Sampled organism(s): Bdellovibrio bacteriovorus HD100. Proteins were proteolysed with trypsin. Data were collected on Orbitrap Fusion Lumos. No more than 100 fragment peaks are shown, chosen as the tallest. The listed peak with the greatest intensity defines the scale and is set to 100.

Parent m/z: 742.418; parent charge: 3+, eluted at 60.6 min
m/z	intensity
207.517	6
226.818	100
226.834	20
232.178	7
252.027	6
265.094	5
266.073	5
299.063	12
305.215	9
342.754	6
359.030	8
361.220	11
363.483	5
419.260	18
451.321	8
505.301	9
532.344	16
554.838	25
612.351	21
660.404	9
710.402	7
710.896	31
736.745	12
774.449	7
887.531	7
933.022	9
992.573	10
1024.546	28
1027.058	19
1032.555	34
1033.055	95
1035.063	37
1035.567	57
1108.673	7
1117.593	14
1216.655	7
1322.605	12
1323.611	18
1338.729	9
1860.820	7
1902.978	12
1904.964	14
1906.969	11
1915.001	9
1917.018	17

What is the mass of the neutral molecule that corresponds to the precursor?
2224.232 Da = 3 × (m/z − 1.00728).

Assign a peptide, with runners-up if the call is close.
1. (+304.21)-NLQNLDDVSK(+304.21)EVSR: confident

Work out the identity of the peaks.
305.22 -> cleaved tag, 361.22 -> y3, 419.26 -> b1, 505.30 -> y6^2+, 532.34 -> b2, 554.84 -> y7^2+, 612.35 -> y8^2+, 660.40 -> b3, 736.75 -> parent-NH3^3+, 774.45 -> b4, 887.53 -> b5, 933.02 -> b11^2+, 992.57 -> y6-NH3, 1108.67 -> y7, 1117.59 -> b7, 1216.66 -> b8, 1338.73 -> y9

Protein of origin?
Peptidase C39-like domain-containing protein (Bd1053, Q6MP16), residues 199 to 212.

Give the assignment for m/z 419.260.
m/z 419.260 is due to b1, that is, the first residue (N), charge 1+.

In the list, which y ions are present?
y3, y6, y7, y8 and y9.